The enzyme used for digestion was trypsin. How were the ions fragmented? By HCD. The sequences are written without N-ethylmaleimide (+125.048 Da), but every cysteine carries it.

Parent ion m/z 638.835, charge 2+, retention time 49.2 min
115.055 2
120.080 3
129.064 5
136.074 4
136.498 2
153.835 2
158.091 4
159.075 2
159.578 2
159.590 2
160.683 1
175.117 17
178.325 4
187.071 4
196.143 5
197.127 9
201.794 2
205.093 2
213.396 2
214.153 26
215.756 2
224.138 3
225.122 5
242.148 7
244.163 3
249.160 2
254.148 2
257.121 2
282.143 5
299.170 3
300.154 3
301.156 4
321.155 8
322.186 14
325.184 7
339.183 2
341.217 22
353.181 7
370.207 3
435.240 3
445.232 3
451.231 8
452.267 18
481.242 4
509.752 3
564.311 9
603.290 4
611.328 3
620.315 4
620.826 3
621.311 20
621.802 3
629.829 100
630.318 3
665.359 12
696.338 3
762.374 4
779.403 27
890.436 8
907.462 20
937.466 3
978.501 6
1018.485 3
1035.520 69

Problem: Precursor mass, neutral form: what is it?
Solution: 1275.655 Da, which is the difference m/z − 1.00728 multiplied by 2.

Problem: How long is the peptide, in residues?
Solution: Residue count: 11.

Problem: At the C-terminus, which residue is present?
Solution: Arginine (R).

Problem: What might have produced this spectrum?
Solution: QIGAQNTLEFR
Probability: 0.99

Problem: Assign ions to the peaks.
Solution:
m/z 120.080: imm F
m/z 129.064: int. GA
m/z 158.091: y1-NH3
m/z 175.117: y1
m/z 214.153: a2
m/z 224.138: b2-H2O
m/z 225.122: b2-NH3
m/z 242.148: b2
m/z 257.121: int. GAQ
m/z 282.143: b3-NH3
m/z 299.170: b3
m/z 322.186: y2
m/z 353.181: b4-NH3
m/z 370.207: b4
m/z 445.232: y7-H2O²⁺
m/z 451.231: y3
m/z 481.242: b5-NH3
m/z 509.752: y9-NH3²⁺
m/z 564.311: y4
m/z 629.829: parent-H2O²⁺
m/z 630.318: parent-NH3²⁺
m/z 665.359: y5
m/z 762.374: y6-NH3
m/z 779.403: y6
m/z 890.436: y7-NH3
m/z 907.462: y7
m/z 937.466: b9-H2O
m/z 978.501: y8
m/z 1018.485: y9-NH3
m/z 1035.520: y9

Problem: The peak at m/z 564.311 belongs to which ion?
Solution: The ion observed at m/z 564.311 is y4. It represents the last 4 residues (LEFR), charge 1+.